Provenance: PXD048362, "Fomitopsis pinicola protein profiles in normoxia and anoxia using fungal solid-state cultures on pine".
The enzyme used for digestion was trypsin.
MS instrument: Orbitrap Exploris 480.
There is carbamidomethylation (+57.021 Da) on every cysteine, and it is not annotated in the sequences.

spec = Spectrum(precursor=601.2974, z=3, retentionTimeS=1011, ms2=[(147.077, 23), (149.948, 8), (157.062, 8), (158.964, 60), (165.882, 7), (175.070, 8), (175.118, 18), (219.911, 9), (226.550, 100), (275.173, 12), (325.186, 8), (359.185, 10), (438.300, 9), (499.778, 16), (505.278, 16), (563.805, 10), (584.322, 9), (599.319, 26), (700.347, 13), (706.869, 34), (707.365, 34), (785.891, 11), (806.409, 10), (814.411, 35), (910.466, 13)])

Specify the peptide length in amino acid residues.
18 residues long.

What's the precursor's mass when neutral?
1800.870 Da [(m/z − 1.00728) × 3].

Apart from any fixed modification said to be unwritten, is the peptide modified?
No, nothing to report.

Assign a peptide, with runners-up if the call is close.
SSGGTSQAQAPLPDSSRR
Reliability: confident

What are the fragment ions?
a2+ 147.077; b2-H2O+ 157.062; b2+ 175.070; y1+ 175.118; y6++ 359.185; y9++ 499.778; y4+ 505.278; y10++ 563.805; y11++ 599.319; y6-NH3+ 700.347; y13++ 706.869; y13++ isotope 707.365; y15++ 785.891; y16++ 814.411; y8-NH3+ 910.466

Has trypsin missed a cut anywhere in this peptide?
1 found, after R17.

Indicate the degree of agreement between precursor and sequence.
The deviation from the calculated m/z of 601.2978 is -0.6 ppm.